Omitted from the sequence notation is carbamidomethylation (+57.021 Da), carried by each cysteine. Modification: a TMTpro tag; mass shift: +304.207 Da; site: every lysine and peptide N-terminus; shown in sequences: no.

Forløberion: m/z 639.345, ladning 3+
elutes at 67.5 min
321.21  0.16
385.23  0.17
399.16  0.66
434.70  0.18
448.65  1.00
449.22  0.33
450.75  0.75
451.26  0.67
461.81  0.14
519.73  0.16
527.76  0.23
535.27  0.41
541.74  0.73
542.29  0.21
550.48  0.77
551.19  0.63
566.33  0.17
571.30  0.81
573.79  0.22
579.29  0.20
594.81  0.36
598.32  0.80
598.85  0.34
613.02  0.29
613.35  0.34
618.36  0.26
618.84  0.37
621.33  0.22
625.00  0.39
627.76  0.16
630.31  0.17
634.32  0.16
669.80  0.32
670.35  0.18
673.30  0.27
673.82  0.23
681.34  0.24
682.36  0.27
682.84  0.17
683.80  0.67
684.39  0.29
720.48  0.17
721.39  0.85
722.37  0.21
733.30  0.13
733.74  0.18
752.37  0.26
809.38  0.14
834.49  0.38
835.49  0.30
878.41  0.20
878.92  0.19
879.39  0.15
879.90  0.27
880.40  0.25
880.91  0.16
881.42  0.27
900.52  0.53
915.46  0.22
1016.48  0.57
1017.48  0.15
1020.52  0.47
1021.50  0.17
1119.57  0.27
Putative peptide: EHPEVWLSVSATTR (prob. 99%)
Mods: only the fixed ones; Elemental formula: C79[13C]7H135N21[15N]2O26; Calculated monoisotopic mass: 1915.0124 Da; Share of listed intensity explained: 36%; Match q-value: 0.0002; From protein: Guanylate kinase (gmk, A0A291Q3D7); Position in protein: 40-53; Organism: Streptomyces formicae; Residues whose order the peaks leave open: E1-H2, S10-R14
Assigned peaks:
535.27: y(5)+
634.32: y(6)+ +V
721.39: y(7)+ +S
834.49: y(8)+ +L
1020.52: y(9)+ +W
1119.57: y(10)+ +V
625.00: y(11)++ +E
673.30: y(12)++ +P
571.30: b(2)+ +EH
399.16: b(4)++ +PE
448.65: b(5)++ +V
541.74: b(6)++ +W
598.32: b(7)++ +L
682.36: b(9)-H2O++
722.37: y(7)+ M+1
1021.50: y(9)+ M+1

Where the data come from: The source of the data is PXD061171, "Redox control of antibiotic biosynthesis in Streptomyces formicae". The sample analysed here came from Streptomyces formicae. Recorded for this sample: material: whole-cell biomass; medium: SFM agar; time: 5 days growth. Digestion: trypsin. Spectra were acquired by CID fragmentation; the instrument was Orbitrap Eclipse. The fragment scans are low resolution (about ±0.5 m/z).